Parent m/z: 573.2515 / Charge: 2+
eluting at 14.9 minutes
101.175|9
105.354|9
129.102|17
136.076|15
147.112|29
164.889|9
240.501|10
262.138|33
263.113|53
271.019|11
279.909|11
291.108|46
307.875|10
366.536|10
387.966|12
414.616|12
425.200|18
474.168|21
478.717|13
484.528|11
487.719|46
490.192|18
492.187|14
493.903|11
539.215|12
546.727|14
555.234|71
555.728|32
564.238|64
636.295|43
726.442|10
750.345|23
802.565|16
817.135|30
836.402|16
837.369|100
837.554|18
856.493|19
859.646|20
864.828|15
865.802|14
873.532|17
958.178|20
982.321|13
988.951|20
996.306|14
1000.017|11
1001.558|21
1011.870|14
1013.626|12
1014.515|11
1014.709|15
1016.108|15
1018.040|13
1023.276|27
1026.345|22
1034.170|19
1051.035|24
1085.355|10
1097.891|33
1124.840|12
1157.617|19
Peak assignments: 147.112 (y1 +K); 262.138 (y2 +D); 425.200 (y3 +Y); 636.295 (y5 +PN); 837.369 (y7 +SN); 487.719 (y8(2+) +H); 129.102 (y1-18); 291.108 (b2-18); 564.238 (precursor-18(2+)); 490.192 (PNYD internal); 136.076 (imm. Y)
Hits:
1. [+42.0106]-EHSNPNYDK | 90%
Chemical formula: C48H68N14O19
Precursor mass error: +8.7 ppm
Backbone bonds with an ion: 6 of 8
From protein: Cytoplasmic dynein 1 heavy chain 1 (DYNC1H1, Q14204)
Location: 1984-1992
Organism: Homo sapiens
Residues whose order the peaks leave open: S3-N4, P5-N6

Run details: The material is from Homo sapiens. Protein digestion was performed with trypsin. Fragmentation type: HCD.